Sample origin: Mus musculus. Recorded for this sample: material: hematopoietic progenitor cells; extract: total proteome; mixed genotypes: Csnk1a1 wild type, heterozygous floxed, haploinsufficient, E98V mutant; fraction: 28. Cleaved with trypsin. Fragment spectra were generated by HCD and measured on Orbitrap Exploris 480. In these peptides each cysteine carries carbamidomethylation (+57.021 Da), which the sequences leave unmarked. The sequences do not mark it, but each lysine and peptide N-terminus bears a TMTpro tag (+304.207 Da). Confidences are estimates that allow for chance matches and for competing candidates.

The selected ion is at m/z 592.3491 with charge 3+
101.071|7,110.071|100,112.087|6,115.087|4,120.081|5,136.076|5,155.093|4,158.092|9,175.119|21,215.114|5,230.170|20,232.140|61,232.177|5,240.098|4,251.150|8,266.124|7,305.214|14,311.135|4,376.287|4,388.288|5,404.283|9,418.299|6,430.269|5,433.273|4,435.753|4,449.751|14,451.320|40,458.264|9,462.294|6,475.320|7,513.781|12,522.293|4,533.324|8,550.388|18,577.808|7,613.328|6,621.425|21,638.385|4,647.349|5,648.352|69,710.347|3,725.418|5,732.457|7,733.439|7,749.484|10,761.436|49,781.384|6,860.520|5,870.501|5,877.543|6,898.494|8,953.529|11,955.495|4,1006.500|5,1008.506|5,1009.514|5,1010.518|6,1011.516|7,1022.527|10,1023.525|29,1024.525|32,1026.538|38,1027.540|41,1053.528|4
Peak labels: 451.320 [y1+ +K] | 550.388 [y2+ +V] | 621.425 [y3+ +A] | 749.484 [y4+ +Q] | 877.543 [y5+ +Q] | 418.299 [b1+ +L] | 533.324 [b2+ +D] | 648.352 [b3+ +D] | 761.436 [b4+ +L] | 898.494 [b5+ +H] | 449.751 [b5++] | 513.781 [b6++ +Q] | 577.808 [b7++ +Q] | 613.328 [b8++ +A] | 732.457 [y4-NH3+] | 860.520 [y5-NH3+] | 733.439 [a4+] | 870.501 [a5+] | 251.150 [internal-LH] | 266.124 [internal-HQ] | 101.071 [Imm-Q] | 110.071 [Imm-H] | 305.214 [cleaved tag]
Top hit: LDDLHQQAVK, probability 0.99
Elemental formula: C66[13C]14H133N17[15N]4O23; Intensity explained: 50%; Backbone bonds with an ion: 9 of 9; Species: Mus musculus; Measured neutral mass: 1774.025 Da; Residues whose order the peaks leave open: none